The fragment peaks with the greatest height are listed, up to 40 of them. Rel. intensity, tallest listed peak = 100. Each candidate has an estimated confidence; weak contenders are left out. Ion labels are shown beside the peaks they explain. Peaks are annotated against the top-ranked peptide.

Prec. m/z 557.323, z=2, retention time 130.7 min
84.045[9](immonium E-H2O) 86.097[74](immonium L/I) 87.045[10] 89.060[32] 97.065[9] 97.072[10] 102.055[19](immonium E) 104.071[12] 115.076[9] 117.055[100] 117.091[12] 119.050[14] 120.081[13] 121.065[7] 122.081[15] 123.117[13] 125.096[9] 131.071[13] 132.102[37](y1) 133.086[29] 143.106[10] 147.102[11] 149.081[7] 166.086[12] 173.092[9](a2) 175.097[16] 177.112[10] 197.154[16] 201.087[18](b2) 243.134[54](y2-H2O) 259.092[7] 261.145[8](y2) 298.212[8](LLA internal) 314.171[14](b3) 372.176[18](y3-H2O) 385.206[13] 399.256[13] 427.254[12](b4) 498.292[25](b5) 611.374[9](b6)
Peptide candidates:
* AELLAIIEEL 99%
Modifications: none
Calculated monoisotopic mass: 1112.6329 Da
Explained intensity: 43%
Bonds covered: 7 of 9
Taxon: Homo sapiens
Order not shown by the fragments: A1-E2, I7-E8

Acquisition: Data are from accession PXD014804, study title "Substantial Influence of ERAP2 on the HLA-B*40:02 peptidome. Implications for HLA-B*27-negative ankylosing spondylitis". The sample originates from Homo sapiens. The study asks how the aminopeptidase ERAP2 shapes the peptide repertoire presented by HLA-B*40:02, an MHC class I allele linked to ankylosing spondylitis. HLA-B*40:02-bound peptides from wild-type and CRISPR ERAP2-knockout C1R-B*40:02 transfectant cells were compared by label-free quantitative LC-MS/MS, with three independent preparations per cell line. The peptides went into the measurement without being digested by a protease. Fragmentation by HCD; spectra measured on Q Exactive.